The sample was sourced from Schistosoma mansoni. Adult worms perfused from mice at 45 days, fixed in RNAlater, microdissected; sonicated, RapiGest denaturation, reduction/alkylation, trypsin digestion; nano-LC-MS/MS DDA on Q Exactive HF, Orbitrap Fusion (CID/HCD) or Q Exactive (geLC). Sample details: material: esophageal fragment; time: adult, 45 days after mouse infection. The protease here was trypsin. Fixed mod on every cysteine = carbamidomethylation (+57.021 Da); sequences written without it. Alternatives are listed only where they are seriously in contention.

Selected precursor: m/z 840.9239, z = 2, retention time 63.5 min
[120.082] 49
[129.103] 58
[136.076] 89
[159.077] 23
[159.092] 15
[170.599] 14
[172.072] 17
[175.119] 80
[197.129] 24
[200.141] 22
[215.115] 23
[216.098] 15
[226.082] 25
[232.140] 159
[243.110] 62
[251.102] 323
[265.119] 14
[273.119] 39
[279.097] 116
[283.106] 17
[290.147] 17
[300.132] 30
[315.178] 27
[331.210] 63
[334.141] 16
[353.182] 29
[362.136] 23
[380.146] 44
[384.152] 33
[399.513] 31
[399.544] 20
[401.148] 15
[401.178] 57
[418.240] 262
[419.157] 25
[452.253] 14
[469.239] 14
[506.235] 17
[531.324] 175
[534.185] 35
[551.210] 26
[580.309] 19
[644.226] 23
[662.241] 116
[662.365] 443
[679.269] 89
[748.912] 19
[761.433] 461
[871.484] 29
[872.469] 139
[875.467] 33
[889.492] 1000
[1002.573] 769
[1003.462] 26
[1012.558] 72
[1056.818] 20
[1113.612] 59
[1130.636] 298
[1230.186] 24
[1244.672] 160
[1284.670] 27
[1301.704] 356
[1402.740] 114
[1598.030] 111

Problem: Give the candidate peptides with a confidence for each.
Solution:
#1 DYTGNQIQVMLSVGR | 99%

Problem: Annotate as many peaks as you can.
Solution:
136.076  Y immonium
159.077  internal TG
172.072  internal GN
175.119  y1
215.115  y2-NH3
232.140  y2
243.110  internal NQ
251.102  a2
265.119  internal YT
273.119  internal TGN
279.097  b2
300.132  internal GNQ
331.210  y3
362.136  b3-H2O
380.146  b3
401.178  internal TGNQ
418.240  y4
419.157  b4-H2O
531.324  y5
534.185  b5-NH3
551.210  b5
662.241  b6-NH3
662.365  y6
679.269  b6
761.433  y7
871.484  y8-H2O
872.469  y8-NH3
889.492  y8
1002.573  y9
1113.612  y10-NH3
1130.636  y10
1244.672  y11
1284.670  y12-NH3
1301.704  y12
1402.740  y13

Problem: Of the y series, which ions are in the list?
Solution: y1, y2, y3, y4, y5, y6, y7, y8, y9, y10, y11, y12 and y13.

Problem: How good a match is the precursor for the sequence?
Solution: The computed m/z is 840.9223; the error is therefore +1.9 ppm.

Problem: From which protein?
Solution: Protein transport protein SEC23 (A0A3Q0KJQ2), residues 192 to 206; the same sequence is also encoded elsewhere (other genes: 1).

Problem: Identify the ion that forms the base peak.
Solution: Ion y8 is the peak at m/z 889.492: the last 8 residues (QVMLSVGR), charge 1+.